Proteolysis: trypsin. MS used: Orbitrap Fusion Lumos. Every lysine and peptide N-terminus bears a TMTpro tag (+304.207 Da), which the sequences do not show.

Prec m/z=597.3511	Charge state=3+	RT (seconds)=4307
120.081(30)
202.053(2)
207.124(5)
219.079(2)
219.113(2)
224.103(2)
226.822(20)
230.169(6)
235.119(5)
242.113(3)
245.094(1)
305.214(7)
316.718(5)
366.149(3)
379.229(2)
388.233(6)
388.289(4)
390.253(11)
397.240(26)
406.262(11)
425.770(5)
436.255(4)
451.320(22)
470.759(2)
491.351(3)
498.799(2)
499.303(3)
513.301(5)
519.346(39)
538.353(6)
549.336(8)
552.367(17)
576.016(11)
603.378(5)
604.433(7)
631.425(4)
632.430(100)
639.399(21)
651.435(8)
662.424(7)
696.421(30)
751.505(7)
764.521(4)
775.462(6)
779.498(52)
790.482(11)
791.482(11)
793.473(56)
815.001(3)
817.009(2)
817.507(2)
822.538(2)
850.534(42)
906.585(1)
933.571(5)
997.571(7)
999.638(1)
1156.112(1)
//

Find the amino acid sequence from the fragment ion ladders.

With m/z 597.3511 and charge 3+, the precursor has a neutral mass of 1789.031 Da.

y ladder, starting at 19.018 for water plus a proton, read from the C-terminus:
y1 451.320: +432.302 = K(+304.21)
y2 552.367: +101.047 = T
y3 639.399: +87.032 = S
y4 696.421: +57.022 = G
y5 793.473: +97.052 = P
Difference between MH+ and the last y ion: 996.57 = residues left unassigned

Reading from the N-terminal end, the b series starts at a proton (1.007):
b1 406.262: +405.255 = T with the terminal +304.21
b2 519.346: +113.084 = L/I
b3 632.430: +113.084 = L/I
b4 779.498: +147.068 = F
b5 850.534: +71.036 = A
b6 997.571: +147.037 = M(+15.99)

Peptide: TLIFAM[Oxidation]PGSTK | calculated mass: 1789.030 Da. The steps do not tell L from I, so the letters chosen there are not shown by the ladders.

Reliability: 0.99
Ions assigned:
| m/z | ion |
|---|---|
| 632.43 | b3 |
| 793.47 | y5 |
| 779.50 | b4 |
| 850.53 | b5 |
| 519.35 | b2 |
| 120.08 | immonium F |
| 696.42 | y4 |
| 397.24 | y5 2+ |
| 451.32 | y1 |
| 639.40 | y3 |
| 552.37 | y2 |
| 406.26 | b1 |
| 576.02 | precursor-CH4SO 3+ |
| 997.57 | b6 |
| 604.43 | a3 |
| 751.51 | a4 |
| 305.21 | cleaved tag |
| 775.46 | y5-H2O |
| 388.23 | y5-H2O 2+ |
| 933.57 | b6-CH4SO |
| 242.11 | internal PGS |
| 491.35 | a2 |
| 366.15 | internal FAM[Oxidation] |
| 470.76 | y6 2+ |
| 219.08 | internal AM[Oxidation] |
| 219.11 | internal FA |
| 822.54 | a5 |
| 224.10 | internal PGS-H2O |
| 245.09 | internal M[Oxidation]P |
Probable second peptide in the scan: MIIQPHILSK (3+), giving y2 538.35, b2 549.34, y3 651.44, b3 662.42, y4 764.52, b4 790.48